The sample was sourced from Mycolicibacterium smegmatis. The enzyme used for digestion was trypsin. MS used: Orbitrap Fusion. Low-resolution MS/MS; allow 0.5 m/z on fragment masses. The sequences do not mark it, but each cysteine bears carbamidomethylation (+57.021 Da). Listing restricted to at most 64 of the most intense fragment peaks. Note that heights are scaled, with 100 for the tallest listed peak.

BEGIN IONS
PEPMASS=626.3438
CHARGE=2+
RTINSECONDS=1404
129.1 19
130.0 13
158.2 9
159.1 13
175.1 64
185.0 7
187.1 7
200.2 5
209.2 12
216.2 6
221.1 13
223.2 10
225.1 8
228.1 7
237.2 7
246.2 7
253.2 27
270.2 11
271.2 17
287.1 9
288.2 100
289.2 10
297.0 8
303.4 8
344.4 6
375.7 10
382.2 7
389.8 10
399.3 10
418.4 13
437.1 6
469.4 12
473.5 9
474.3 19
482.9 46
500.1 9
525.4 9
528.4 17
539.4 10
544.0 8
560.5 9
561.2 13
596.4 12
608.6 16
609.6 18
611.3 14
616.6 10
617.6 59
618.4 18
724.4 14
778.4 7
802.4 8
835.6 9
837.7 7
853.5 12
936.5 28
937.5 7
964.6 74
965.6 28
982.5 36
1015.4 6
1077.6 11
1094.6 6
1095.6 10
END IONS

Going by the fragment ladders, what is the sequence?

In neutral form, the 2+ precursor at m/z 626.3438 has a mass of 1250.673 Da.

y ladder (C-terminus first), start = water + proton (19.018):
y1 175.1: +156.1 = R
y2 288.2: +113.1 = L/I
y(n) 474.3: +186.1 = a gap consistent with W, or A + D, or E + G, or S + V
y(n) 611.3: +137.0 = H
y(n) 724.4: +113.1 = L/I
y(n) 853.5: +129.1 = E
y(n) 982.5: +129.0 = E
Subtracting the last y ion from MH+: 269.2 = a gap consistent with L/I + R

For the b series, read from the N-terminus and start from a proton (1.007):
b2 270.2: +269.2 = a gap consistent with L/I + R
b3 399.3: +129.1 = E
b4 528.4: +129.1 = E
b6 778.4: +250.0 = a gap consistent with H + L/I, or S + Y
b7 835.6: +57.2 = G
b8 964.6: +129.0 = E
b9 1077.6: +113.0 = L/I
Beyond the last b ion, up to the whole peptide (MH+, less water): 156.1 = R

These singly charged ions give only part of the sequence: (269.2 Da)EELHGELR. Any L could be I.

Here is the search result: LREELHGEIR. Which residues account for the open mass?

The gap of 269.2 is LR, calculated 269.185.
Peptide mass: 1250.673 Da (calculated).

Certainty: confident
Peak annotations:
y1: 175.1
y2: 288.2
y4: 474.3
y5: 611.3
y6: 724.4
y7: 853.5
y8: 982.5
b2: 270.2
b3: 399.3
b4: 528.4
b6: 778.4
b6^2: 389.8
b7: 835.6
b8: 964.6
b9: 1077.6
b9^2: 539.4
y1-17: 158.2
y2-17: 271.2
b2-17: 253.2
b3-17: 382.2
a8: 936.5
b7^2 or y7-18^2: 418.4
b8^2 or y8-18^2: 482.9
parent-18^2: 617.6
b8 isotope: 965.6